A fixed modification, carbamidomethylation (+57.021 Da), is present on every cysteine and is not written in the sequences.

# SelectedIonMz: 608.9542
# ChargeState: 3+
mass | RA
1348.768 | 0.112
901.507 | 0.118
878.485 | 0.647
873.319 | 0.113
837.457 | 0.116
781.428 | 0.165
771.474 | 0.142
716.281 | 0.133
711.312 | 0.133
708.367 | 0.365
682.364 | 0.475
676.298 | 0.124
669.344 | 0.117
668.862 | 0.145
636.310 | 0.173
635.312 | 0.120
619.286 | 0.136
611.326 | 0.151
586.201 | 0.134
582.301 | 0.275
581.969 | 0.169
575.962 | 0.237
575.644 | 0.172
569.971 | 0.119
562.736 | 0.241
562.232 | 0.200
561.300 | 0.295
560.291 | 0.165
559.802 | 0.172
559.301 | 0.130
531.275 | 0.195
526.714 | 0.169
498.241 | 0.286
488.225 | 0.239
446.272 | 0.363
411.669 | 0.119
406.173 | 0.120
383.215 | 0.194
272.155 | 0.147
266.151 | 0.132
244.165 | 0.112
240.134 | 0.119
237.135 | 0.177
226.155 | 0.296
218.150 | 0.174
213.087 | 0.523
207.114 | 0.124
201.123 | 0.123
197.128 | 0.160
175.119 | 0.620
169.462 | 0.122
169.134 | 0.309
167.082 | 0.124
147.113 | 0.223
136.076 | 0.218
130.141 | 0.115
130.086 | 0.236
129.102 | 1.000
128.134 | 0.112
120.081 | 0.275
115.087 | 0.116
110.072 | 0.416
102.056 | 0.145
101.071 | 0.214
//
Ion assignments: nothing assigned
Best hit: unknown

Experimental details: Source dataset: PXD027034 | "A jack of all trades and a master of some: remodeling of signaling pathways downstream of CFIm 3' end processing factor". This one is from Homo sapiens. MS used: Q Exactive HF.